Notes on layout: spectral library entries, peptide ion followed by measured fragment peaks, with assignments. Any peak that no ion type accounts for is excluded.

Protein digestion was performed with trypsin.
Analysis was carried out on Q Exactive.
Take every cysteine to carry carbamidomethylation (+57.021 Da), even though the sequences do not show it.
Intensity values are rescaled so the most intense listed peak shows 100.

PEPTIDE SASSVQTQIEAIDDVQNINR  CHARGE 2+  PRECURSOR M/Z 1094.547
101.07 6 imm Q
131.08 7 a2
159.08 24 b2
159.11 6 int(SV-CO)
175.12 21 y1
187.11 9 int(SV)
212.10 7 int(QT-H2O)
228.10 20 b3-H2O
228.13 16 int(VQ)
230.11 17 int(QT)
246.11 5 b3
272.14 8 y2-NH3
289.16 19 y2
315.13 38 b4-H2O
315.16 5 int(SVQ)
340.16 8 int(QTQ-H2O)
358.17 7 int(QTQ)
402.24 4 y3
404.21 7 a5
414.20 25 b5-H2O
432.21 9 b5
499.26 6 y4-NH3
516.29 7 y4
643.29 4 b7-H2O
644.34 9 y5
661.31 4 b7
743.42 67 y6
771.36 6 b8-H2O
858.44 71 y7
973.47 74 y8
1086.55 38 y9
1157.59 46 y10
1268.61 9 y11-H2O
1286.64 100 y11
1399.72 46 y12
1509.74 4 y13-H2O
1510.77 12 y13-NH3
1527.74 23 b15-NH3
1628.82 44 y14
1739.83 26 y15-NH3
1756.85 9 y15
Estimated confidence: 0.99

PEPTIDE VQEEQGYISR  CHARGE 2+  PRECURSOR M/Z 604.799
101.07 14 imm Q
102.06 26 imm E
136.08 4 imm Y
175.12 28 y1
211.11 20 b2-NH3
228.13 36 b2
245.12 10 y2-NH3
262.15 19 y2
349.15 4 int(QGY)
357.18 3 b3
375.24 12 y3
538.30 5 y4
546.26 20 y9-H2O 2+
595.32 31 y5
706.35 6 y6-NH3
723.38 44 y6
834.41 6 y7-H2O
852.42 48 y7
963.44 19 y8-H2O
981.47 100 y8
1092.51 27 y9-NH3
Estimated confidence: 0.99